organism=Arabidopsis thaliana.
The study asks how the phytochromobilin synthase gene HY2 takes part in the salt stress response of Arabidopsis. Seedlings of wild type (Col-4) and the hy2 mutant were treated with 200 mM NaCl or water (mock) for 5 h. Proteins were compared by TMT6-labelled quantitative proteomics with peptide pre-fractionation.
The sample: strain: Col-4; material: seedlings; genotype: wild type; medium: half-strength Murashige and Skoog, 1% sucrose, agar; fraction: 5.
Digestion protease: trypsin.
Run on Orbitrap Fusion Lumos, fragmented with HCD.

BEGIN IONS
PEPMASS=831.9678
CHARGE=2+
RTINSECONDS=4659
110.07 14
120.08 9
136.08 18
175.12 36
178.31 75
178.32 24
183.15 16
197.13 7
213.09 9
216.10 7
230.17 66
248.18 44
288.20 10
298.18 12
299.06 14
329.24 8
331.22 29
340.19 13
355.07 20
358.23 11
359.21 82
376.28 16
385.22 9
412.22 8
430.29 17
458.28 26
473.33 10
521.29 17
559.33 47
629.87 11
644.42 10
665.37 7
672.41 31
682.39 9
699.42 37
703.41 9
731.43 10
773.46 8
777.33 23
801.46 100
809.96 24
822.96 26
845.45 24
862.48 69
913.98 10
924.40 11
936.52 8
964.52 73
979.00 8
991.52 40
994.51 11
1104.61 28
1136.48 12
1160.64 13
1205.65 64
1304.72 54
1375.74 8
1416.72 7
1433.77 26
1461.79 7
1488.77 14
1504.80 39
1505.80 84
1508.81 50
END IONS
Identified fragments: 175.12 is y1 +R; 288.20 is y2 +L; 699.42 is y6; 862.48 is y7 +Y; 991.52 is y8 +E; 1104.61 is y9 +L; 1205.65 is y10 +T; 1304.72 is y11 +V; 359.21 is b1 +[TMT6plex]-E; 458.28 is b2 +V; 559.33 is b3 +T; 672.41 is b4 +L; 801.46 is b5 +E; 964.52 is b6 +Y; 1160.64 is b8 +PV; 1375.74 is b10 +TN; 385.22 is y3-NH3; 682.39 is y6-NH3; 845.45 is y7-NH3; 331.22 is a1; 430.29 is a2; 644.42 is a4; 773.46 is a5; 936.52 is a6; 822.96 is precursor-H2O++; 197.13 is PV internal; 216.10 is TN internal; 298.18 is PVT internal; 412.22 is PVTN internal; 136.08 is imm. Y; 230.17 is intact tag
Rank 1: [TMT6plex]-EVTLEYPVTNLR [secure, 99%]
Mods: a TMT 6/10/11-plex tag on the N-terminus; Calculated monoisotopic mass: 1661.9191 Da; Precursor error: +1.2 ppm; Explained intensity: 60%; Bonds covered: 9 of 11; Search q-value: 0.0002; Protein's organism: Arabidopsis thaliana; Measured neutral mass: 1661.921 Da